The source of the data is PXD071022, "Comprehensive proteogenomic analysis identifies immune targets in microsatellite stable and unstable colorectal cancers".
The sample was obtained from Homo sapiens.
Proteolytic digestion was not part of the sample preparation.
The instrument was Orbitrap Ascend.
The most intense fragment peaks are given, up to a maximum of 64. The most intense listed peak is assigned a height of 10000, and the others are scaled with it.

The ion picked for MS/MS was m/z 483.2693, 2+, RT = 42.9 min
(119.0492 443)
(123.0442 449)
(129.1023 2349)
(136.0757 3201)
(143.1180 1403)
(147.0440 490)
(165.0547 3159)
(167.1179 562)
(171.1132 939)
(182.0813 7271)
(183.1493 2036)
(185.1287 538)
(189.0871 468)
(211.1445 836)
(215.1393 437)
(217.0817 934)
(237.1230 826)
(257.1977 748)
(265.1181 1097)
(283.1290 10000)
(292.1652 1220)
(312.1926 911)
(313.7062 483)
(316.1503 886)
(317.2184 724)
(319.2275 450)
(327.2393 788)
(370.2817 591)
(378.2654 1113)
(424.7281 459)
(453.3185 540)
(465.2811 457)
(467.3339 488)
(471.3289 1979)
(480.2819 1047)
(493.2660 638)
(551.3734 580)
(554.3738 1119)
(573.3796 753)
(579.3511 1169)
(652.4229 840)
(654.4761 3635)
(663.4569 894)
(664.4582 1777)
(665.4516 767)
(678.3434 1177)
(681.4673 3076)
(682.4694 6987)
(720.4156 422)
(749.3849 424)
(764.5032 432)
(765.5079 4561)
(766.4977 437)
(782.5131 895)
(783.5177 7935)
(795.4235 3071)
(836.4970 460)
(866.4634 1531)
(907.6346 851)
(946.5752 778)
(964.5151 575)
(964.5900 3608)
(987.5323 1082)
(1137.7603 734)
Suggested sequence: VASEVYKAV
Reliability: very likely, 90%
Elemental formula: C44H72N10O14; Precursor mass error: +1.1 ppm; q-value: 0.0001; From protein: GPI-anchor transamidase component PIGS (PIGS, Q96S52); Organism: Homo sapiens; Observed mass: 964.524 Da; Stretches of unproven order: S3-E4, K7-A8
Interpreted peaks:
* 136.0757 = imm. Y
* 795.4235 = y7
* 866.4634 = y8
* 143.1180 = a2
* 579.3511 = y5
* 480.2819 = y4
* 171.1132 = b2
* 317.2184 = y3
* 424.7281 = b8^2
Further peaks fit a co-eluting peptide: KKLTPITY/2 at m/z 482.30, with y1 182.0813, b2 257.1977, y2 283.1290, b3 370.2817, b4 471.3289, y4 493.2660, b6 681.4673, b7 782.5131